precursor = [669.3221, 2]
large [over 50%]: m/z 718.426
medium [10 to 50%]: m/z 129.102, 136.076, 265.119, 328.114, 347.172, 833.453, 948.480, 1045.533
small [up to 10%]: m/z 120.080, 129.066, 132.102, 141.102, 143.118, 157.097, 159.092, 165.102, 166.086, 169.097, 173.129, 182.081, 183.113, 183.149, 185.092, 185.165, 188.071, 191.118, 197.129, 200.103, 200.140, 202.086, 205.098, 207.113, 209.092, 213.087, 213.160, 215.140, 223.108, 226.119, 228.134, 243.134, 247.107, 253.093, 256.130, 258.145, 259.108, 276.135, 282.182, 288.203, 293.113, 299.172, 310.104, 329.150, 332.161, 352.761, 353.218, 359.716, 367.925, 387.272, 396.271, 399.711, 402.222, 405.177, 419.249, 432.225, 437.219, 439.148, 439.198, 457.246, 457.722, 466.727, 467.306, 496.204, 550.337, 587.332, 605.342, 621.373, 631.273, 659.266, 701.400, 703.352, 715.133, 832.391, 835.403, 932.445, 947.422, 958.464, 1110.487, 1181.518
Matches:
1) YEPDDPAYVRL: 99%
Chemical formula: C61H88N14O20; Monoisotopic mass: 1336.6299 Da; Explained intensity: 65%; Bond coverage: 9 of 10; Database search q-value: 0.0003; Taxon: Caenorhabditis elegans; Order taken from the database: Y1-E2
Fragment assignments: 132.102 -> y1, 288.203 -> y2, 387.272 -> y3, 550.337 -> y4, 621.373 -> y5, 718.426 -> y6, 359.716 -> y6++, 833.453 -> y7, 948.480 -> y8, 1045.533 -> y9, 293.113 -> b2, 701.400 -> y6-NH3, 265.119 -> a2, 141.102 -> int PA-CO, 169.097 -> int PA, 185.092 -> int PD-CO, 213.087 -> int PD, 328.114 -> int PDD, 332.161 -> int PAY, 496.204 -> int PDDPA, 587.332 -> int PAYVR, 659.266 -> int PDDPAY, 136.076 -> imm. Y

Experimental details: In terms of species, the sample is from Caenorhabditis elegans. Conditions of this sample: strain: syp-4::ha(ie29); gfp::cosa-1(meIs8); genotype: HA-tagged SYP-4, GFP-tagged COSA-1; material: meiotic nuclei from germline; time: young adult (48 hours after L1); medium: peptone-enriched nematode growth medium with E. coli OP50; treatment: bait: anti-HA antibody (SYP-4::HA); extract: anti-HA immunoprecipitation, in-gel digestion. Peptides were generated by digestion with chymotrypsin.